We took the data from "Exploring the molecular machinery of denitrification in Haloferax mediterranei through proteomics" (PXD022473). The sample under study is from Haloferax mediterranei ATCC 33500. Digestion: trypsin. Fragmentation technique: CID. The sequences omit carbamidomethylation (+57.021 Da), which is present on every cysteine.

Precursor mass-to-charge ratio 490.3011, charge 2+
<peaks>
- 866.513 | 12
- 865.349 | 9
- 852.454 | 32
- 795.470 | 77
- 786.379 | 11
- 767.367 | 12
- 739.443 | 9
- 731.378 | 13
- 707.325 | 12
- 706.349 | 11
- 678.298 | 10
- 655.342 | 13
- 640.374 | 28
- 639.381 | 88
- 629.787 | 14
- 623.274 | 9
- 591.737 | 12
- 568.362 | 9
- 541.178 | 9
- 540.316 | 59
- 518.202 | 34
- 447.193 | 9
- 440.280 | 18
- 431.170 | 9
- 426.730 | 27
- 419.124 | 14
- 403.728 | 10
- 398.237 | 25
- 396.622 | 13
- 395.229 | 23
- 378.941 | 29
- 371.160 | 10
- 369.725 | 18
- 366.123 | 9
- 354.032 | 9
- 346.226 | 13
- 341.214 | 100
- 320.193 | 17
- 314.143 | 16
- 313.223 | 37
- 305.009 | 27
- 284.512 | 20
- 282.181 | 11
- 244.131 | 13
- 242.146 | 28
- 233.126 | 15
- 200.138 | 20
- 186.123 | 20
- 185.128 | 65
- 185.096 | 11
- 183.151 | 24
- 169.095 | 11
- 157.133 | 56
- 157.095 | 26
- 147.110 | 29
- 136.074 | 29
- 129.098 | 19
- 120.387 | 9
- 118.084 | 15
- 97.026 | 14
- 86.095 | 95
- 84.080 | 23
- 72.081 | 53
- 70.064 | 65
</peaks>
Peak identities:
147.110  y1 +K
540.316  y6
320.193  y7^2 +V
369.725  y8^2 +V
795.470  y9 +G
398.237  y9^2
866.513  y10 +A
185.128  b2 +LA
242.146  b3 +G
341.214  b4 +V
440.280  b5 +V
639.381  b8 +GAA
395.229  y4-NH3
157.133  a2
313.223  a4
157.095  int(GV)
169.095  int(AP)
70.064  imm(P)
72.081  imm(V)
84.080  imm(K-NH3)
86.095  imm(L/I)
Sequence: LAGVVGAAPPK (99%)
Modifications: none; Formula: C45H78N12O12; Calculated mass: 978.5862 Da; Error: +1.5 ppm; Bonds covered: 7 of 10; Source protein: Arginine--tRNA ligase (argS, I3R1D8); Species: Haloferax mediterranei; Measured neutral mass: 978.588 Da